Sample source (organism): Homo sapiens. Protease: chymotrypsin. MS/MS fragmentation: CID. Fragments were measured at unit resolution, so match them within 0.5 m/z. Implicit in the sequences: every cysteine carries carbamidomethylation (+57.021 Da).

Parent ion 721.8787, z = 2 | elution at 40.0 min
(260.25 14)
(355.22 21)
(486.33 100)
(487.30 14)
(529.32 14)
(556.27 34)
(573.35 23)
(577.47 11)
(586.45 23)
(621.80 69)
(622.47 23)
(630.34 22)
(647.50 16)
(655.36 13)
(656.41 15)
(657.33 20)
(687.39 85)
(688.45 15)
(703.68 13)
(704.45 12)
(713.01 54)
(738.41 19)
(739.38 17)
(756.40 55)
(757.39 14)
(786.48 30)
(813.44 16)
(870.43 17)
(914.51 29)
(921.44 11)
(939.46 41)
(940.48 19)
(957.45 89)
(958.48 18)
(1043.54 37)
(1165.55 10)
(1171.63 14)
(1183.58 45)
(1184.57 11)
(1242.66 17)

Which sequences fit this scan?
- SLAQEQVGGSPEKL, probability 99%

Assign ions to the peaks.
y(2) = 260.25; y(4) = 486.33; y(4)+i = 487.30; b(5) = 529.32; y(5)-NH3 = 556.27; y(5) = 573.35; y(11)-H2O^2 = 577.47; y(11)^2 = 586.45; y(12)^2 = 621.80; y(6) = 630.34; b(13)^2 = 656.41; b(6) = 657.33; y(7) = 687.39; y(7)+i = 688.45; precursor-H2O^2 = 713.01; b(7)-H2O = 738.41; b(7) = 756.40; b(7)+i = 757.39; y(8) = 786.48; b(8) = 813.44; b(9) = 870.43; y(9) = 914.51; b(10)-H2O = 939.46; b(10) = 957.45; b(10)+i = 958.48; y(10) = 1043.54; b(12)-H2O = 1165.55; y(11) = 1171.63; b(12) = 1183.58; b(12)+i = 1184.57; y(12) = 1242.66

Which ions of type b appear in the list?
b5, b6, b7, b8, b9, b10, b12 and b13.